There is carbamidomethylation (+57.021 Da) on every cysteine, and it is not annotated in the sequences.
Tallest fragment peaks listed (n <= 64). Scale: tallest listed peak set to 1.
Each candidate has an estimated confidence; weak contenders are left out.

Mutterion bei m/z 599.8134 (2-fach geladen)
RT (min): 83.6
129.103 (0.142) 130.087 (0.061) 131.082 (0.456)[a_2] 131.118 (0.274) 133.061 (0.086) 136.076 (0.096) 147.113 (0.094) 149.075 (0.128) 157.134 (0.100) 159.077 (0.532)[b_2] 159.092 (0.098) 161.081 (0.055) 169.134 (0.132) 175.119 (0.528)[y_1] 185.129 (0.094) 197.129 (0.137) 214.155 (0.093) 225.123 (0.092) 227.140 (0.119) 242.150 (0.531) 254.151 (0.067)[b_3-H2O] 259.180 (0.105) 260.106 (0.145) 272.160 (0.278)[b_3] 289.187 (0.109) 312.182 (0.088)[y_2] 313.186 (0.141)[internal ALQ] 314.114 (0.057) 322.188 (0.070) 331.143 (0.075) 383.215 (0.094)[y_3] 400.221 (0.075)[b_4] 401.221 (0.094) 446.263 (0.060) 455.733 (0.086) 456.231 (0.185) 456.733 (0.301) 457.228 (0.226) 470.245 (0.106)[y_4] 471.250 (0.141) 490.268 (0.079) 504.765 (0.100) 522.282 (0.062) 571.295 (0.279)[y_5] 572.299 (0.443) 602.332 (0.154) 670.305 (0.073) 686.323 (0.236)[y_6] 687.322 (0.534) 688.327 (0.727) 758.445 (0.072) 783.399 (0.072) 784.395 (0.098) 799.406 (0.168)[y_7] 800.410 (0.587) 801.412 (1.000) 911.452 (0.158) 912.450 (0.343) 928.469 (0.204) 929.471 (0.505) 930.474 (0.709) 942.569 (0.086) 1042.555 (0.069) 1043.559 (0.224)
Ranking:
* SALQLDTSAHR	99%
Modified residues: none
Chemical formula: C49H83N17O18
Calculated mass: 1197.6102 Da
Mass error: +1.7 ppm
Bonds covered: 9 of 10
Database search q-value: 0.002
Precursor neutral mass: 1197.612 Da
Cleavage: one end was not made by the enzyme
Residues whose order the peaks leave open: S1-A2

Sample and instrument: The sample originates from Bombyx mori. Sample conditions: material: whole animal; time: egg, freshly laid (white); stage: egg. Proteins were cut into peptides with trypsin. MS/MS on Orbitrap Exploris 480, fragmentation by HCD.